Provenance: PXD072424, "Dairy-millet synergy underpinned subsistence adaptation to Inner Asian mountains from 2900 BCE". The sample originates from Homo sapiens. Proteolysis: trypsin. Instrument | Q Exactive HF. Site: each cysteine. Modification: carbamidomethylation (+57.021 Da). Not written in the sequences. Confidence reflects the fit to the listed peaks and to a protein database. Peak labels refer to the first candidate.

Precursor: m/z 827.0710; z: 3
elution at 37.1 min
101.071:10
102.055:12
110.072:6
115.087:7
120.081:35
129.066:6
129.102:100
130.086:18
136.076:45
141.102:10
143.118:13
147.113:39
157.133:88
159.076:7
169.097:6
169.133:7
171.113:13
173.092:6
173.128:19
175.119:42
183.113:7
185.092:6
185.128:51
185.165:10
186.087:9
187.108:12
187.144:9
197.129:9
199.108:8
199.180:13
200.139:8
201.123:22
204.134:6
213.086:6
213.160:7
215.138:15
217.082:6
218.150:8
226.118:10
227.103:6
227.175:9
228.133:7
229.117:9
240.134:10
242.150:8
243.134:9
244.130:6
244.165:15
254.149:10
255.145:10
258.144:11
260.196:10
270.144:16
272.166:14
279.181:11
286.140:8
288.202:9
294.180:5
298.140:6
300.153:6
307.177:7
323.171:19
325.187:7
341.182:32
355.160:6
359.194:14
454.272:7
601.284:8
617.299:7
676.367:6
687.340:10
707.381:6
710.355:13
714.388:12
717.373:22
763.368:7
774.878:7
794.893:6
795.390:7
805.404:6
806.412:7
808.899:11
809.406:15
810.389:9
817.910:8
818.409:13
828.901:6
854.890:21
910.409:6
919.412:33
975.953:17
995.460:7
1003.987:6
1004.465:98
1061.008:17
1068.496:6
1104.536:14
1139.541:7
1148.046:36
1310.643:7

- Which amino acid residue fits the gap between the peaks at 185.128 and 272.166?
  Taking the difference yields 87.038, in agreement with serine (S), residue mass 87.032.

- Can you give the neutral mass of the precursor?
  Mass (neutral) 2478.191 Da, computed as (m/z − 1.00728) × 3.

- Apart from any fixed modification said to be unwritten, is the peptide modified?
  Yes. Reportable: deamidation on Q10.

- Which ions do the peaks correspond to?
  imm. E 102.055 | int. IG-CO 143.118 | a2 157.133 | int. SV-H2O 169.097 | int. IG 171.113 | int. AT 173.092 | int. IS-CO 173.128 | y1 175.119 | int. IS-H2O 183.113 | b2 185.128 | int. SV 187.108 | int. IS 201.123 | int. LE-CO 215.138 | int. Q(deam)S 217.082 | int. DL 229.117 | int. SIG-H2O 240.134 | int. LE 243.134 | a3 244.165 | b3-H2O 254.149 | y2-NH3 255.145 | int. SIG 258.144 | b3 272.166 | int. GDL 286.140 | int. GLE 300.153 | b4-H2O 341.182 | b4 359.194 | b5-H2O 454.272 | y11 2+ 617.299 | y13 2+ 710.355 | y6 717.373 | y14 2+ 774.878 | y15 2+ 854.890 | y16-H2O 2+ 910.409 | y16 2+ 919.412 | y17 2+ 975.953 | y18-H2O 2+ 995.460 | y18 2+ 1004.465 | y19 2+ 1061.008 | y21-NH3 2+ 1139.541 | y21 2+ 1148.046

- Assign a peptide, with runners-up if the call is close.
    AISSIGLECQ(deam)SVTSRGDLATCPR: 0.99

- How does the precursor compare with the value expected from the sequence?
  The mass error is +2.8 ppm, as the calculated m/z is 827.0687.

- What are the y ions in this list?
  y1, y6, y11, y13, y14, y15, y16, y17, y18, y19 and y21.

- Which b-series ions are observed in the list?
  b2, b3 and b4.

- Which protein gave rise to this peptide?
  Resistin (RETN, Q9HD89), residues 43 to 65.